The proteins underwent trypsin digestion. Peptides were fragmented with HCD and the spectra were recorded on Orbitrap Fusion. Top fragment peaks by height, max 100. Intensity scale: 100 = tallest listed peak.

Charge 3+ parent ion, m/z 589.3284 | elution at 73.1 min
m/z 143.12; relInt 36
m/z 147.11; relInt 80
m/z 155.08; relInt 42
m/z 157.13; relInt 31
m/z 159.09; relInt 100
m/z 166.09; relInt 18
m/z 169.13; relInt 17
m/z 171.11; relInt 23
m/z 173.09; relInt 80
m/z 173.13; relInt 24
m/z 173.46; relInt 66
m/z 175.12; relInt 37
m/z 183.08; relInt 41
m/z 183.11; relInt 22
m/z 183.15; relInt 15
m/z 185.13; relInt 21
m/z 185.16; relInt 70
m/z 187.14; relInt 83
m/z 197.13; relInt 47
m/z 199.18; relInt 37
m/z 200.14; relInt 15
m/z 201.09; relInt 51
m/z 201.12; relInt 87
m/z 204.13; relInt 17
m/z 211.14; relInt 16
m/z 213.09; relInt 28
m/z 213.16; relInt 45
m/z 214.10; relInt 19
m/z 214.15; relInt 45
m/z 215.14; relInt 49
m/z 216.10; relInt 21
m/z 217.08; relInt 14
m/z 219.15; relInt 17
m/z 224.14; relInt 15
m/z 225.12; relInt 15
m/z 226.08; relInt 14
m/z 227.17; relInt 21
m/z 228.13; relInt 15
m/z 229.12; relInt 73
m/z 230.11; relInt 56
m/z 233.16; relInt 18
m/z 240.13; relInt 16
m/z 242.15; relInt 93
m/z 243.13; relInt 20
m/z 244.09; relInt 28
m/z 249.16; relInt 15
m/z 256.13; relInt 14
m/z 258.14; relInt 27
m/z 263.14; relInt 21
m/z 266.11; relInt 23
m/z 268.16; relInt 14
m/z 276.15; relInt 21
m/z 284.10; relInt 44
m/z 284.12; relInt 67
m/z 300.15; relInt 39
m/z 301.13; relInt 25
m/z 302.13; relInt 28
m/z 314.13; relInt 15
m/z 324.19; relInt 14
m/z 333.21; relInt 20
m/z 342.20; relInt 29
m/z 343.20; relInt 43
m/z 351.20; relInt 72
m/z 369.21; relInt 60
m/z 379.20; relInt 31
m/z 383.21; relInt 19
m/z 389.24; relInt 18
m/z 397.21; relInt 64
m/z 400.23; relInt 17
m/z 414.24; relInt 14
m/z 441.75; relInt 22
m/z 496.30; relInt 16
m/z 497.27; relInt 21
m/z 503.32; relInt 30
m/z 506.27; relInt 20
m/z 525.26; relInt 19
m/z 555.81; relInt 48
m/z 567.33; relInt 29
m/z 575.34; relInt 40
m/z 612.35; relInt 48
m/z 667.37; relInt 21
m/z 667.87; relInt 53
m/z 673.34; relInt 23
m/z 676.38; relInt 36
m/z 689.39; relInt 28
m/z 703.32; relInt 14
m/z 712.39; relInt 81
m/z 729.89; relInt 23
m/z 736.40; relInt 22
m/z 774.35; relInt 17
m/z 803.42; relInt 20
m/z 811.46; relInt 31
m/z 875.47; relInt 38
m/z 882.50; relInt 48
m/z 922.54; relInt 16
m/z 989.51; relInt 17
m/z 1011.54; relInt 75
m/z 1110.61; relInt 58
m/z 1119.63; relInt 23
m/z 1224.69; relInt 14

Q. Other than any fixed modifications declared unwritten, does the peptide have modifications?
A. No modifications to list.

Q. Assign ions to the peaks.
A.
y_6 712.39
y_1 147.11
a_2 173.09
y_9 1011.54
b_3-H2O 284.12
b_4-H2O 397.21
y_10 1110.61
y_12-NH3++ 667.87
b_2 201.09
y_10++ 555.81
y_11++ 612.35
y_8 882.50
int TLQ 343.20
b_2-H2O 183.08
y_5 575.34
int VEA 300.15
y_12++ 676.38
y_7 811.46
int IVE 342.20
b_3 302.13
y_2-H2O 258.14
y_8++ 441.75
y_2 276.15
y_9-H2O++ 497.27
y_12-H2O++ 667.37
y_9++ 506.27
b_5-H2O 525.26
y_3 389.24
int IVE-H2O 324.19
int ATLQ 414.24

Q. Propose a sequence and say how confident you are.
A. EATLQIVEAVHSVLEK
Certainty: 99%
Likely also present: WNWWGLSVK, charge 2, m/z 588.30; its peaks: b_2 301.13, y_3 333.21, y_5 503.32, y_6 689.39, y_7 875.47, y_8 989.51